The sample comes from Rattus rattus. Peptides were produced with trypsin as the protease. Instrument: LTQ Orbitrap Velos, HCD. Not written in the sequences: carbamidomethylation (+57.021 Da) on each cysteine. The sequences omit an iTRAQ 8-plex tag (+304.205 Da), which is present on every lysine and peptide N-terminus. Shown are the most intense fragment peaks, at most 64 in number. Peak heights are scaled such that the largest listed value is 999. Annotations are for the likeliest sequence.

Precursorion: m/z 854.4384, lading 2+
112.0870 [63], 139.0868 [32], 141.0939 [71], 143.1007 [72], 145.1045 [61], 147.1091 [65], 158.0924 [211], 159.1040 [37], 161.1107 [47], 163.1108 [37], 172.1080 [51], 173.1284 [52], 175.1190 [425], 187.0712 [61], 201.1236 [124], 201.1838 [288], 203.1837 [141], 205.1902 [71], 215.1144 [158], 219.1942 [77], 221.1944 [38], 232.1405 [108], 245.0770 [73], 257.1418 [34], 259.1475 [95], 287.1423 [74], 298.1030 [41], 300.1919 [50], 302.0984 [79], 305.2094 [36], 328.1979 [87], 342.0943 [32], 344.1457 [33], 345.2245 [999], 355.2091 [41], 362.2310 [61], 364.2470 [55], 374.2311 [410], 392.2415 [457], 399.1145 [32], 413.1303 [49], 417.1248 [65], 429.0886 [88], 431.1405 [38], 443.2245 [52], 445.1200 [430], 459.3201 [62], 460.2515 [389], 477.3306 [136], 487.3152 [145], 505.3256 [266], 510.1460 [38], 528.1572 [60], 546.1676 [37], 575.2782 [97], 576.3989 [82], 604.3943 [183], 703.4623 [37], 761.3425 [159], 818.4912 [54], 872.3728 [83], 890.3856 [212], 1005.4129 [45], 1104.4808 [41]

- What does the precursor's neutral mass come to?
  Subtract 1.00728 from the m/z and multiply the result by 2: 1706.862 Da.

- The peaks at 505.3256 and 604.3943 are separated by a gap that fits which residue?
  Delta = 99.0687; match: valine (V) (residue mass 99.0684).

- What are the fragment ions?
  175.1190 = y1; 232.1405 = y2; 345.2245 = y3; 460.2515 = y4; 575.2782 = y5; 761.3425 = y7; 890.3856 = y8; 1005.4129 = y9; 1104.4808 = y10; 392.2415 = b1; 505.3256 = b2; 604.3943 = b3; 703.4623 = b4; 818.4912 = b5; 158.0924 = y1-NH3; 215.1144 = y2-NH3; 328.1979 = y3-NH3; 443.2245 = y4-NH3; 872.3728 = y8-H2O; 487.3152 = b2-H2O; 364.2470 = a1; 477.3306 = a2; 576.3989 = a3; 187.0712 = EG internal; 245.0770 = DE internal; 302.0984 = DEG internal; 344.1457 = VDE internal; 417.1248 = GEDD internal; 431.1405 = DEGE internal; 112.0870 = immonium R-NH3; 305.2094 = whole tag

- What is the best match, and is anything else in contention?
  1. SLVVDEGEDDLGR: very strong

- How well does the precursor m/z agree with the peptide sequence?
  Taking 854.4388 as the calculated m/z, the error equals -0.4 ppm.